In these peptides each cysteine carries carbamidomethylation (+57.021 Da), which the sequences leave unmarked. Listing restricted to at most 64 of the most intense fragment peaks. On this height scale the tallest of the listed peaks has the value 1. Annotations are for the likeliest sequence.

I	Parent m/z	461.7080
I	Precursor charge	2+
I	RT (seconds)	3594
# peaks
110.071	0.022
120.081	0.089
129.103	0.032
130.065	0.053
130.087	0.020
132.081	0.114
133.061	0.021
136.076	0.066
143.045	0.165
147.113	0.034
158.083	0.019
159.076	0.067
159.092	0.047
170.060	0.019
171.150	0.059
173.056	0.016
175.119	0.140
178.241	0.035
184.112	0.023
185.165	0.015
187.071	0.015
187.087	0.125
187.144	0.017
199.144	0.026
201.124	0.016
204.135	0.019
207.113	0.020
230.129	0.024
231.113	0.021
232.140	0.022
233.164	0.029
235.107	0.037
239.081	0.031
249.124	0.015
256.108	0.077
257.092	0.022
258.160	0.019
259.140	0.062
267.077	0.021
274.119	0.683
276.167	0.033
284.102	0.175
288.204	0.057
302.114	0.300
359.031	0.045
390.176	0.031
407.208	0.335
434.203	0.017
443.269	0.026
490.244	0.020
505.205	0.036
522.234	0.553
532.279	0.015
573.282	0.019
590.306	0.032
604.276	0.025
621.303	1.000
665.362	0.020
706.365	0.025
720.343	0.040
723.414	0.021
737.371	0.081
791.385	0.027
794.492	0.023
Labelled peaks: {"W immonium": 159.09, "y1": 175.12, "y2-NH3": 259.14, "a2": 274.12, "y2": 276.17, "b2-H2O": 284.10, "b2": 302.11, "y3": 407.21, "y4-NH3": 505.21, "y4": 522.23, "y5-NH3": 604.28, "y5": 621.30}
Peptide call: DWVDMTR (confidence 0.99)
Modified residues: none; Calculated mass: 921.4015 Da; Explained intensity: 64%; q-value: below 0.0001; Neutral mass: 921.401 Da; Order not fixed by the main ion series: D1-W2

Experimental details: Biological source: Moorella thermoacetica ATCC 39073. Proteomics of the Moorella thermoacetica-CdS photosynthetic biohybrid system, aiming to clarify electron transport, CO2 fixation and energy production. Experimental condition: strain: ATCC 39073. The proteins were cleaved with trypsin. Data were collected with HCD fragmentation on Orbitrap Fusion Lumos.